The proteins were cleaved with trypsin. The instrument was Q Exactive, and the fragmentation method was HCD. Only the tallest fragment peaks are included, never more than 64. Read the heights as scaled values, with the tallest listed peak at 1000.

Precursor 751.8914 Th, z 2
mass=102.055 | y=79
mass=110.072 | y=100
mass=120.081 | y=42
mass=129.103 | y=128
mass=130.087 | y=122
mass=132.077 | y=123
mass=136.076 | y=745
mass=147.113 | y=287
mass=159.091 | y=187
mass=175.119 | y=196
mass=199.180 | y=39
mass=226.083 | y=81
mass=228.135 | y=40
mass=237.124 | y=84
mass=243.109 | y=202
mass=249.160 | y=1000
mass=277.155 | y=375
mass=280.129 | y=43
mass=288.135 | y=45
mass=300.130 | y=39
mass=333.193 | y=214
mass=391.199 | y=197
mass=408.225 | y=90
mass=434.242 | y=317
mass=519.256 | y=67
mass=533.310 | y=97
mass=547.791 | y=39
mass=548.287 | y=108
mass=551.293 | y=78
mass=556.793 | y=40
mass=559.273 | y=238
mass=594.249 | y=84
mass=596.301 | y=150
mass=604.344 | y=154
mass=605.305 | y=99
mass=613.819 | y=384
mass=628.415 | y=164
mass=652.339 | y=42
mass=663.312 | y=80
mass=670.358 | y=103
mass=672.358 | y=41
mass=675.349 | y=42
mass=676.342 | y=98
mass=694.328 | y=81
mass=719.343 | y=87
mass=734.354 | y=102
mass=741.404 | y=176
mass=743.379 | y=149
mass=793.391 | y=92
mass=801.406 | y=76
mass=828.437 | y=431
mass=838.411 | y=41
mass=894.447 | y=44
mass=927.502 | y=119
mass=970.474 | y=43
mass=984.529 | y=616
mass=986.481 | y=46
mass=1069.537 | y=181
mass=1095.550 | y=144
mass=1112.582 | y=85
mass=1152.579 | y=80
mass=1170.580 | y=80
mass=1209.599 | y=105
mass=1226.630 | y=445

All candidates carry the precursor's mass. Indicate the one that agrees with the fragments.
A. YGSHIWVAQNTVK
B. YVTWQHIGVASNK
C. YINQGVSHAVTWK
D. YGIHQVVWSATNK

Answer: C

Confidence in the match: confident
Peaks accounted for:
y1: 147.113
y2: 333.193
y3: 434.242
y4: 533.310
y5: 604.344
y6: 741.404
y7: 828.437
y8: 927.502
y9: 984.529
y10: 1112.582
y10^2+: 556.793
y11: 1226.630
y11^2+: 613.819
y12^2+: 670.358
b2: 277.155
b3: 391.199
b4: 519.256
b6: 675.349
b9: 970.474
b10: 1069.537
b11: 1170.580
y1-18: 129.103
y1-17: 130.087
y10-17: 1095.550
y10-18^2+: 547.791
y10-17^2+: 548.287
y11-17: 1209.599
y11-17^2+: 605.305
b11-18: 1152.579
a2: 249.160
precursor-17^2+: 743.379
internal IN: 228.135
internal NQ: 243.109
internal TW: 288.135
internal NQG: 300.130
imm H: 110.072
imm Y: 136.076
imm W: 159.091